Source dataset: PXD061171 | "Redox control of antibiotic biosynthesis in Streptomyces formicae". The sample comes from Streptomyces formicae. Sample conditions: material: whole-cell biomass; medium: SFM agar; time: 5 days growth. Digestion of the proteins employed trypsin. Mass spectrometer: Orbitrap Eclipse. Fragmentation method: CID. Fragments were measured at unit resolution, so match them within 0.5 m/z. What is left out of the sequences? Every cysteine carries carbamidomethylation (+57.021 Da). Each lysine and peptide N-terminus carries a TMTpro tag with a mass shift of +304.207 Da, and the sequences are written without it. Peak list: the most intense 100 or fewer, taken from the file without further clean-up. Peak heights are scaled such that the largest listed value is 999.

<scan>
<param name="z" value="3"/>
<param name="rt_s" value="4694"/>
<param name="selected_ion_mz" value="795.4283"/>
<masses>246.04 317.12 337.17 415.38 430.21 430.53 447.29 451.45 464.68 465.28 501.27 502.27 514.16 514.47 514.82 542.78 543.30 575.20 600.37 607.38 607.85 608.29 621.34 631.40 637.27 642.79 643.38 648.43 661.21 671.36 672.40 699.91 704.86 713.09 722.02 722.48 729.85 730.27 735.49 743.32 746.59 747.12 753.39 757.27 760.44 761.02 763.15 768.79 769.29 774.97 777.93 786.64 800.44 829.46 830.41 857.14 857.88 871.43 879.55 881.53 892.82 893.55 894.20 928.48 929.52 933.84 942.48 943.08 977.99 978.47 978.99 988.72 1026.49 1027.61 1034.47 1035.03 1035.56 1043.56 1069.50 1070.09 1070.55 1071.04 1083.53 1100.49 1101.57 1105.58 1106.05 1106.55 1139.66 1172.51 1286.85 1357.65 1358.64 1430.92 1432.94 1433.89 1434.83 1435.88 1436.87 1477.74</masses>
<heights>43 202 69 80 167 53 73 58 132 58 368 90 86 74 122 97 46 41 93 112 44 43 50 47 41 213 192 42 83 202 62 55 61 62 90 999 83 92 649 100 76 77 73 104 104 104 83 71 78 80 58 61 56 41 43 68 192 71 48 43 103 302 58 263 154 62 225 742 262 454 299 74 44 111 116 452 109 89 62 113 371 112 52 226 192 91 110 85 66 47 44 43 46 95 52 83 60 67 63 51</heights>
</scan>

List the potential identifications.
AAPGVEVVGEAGDGAEAVALAAR
Conf.: 98%
Also possible: -

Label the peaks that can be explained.
b19++ 978.47
b20++ 1035.03
b21++ 1070.55
y5 501.27
y10 or b7 928.48
y12 1100.49
b18++ 942.48
b11++ 642.79
y7 671.36
y3 317.12
b16++ 857.88
y12 M+1 1101.57
y4 430.21
y10++ or b7++ 464.68
b10++ 607.38
b8 1027.61
b22++ 1106.05
b14++ 757.27
b17++ or y19++ 892.82
y6 600.37
y5 M+1 502.27
y11 1043.56
b2 447.29
y9 871.43
y8 800.44
y12-NH3 1083.53
y2 246.04
y15 1357.65
b6 829.46

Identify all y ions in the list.
y2, y3, y4, y5, y6, y7, y8, y9, y11, y12 and y15.

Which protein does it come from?
DNA-binding response regulator, LuxR family (KY5_4910, A0A291QEE1), residues 26 to 48.

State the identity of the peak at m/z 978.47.
The signal at m/z 978.47 is annotated b19++: the first 19 residues (AAPGVEVVGEAGDGAEAVA), charge 2+.

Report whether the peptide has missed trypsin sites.
Missed sites: 0.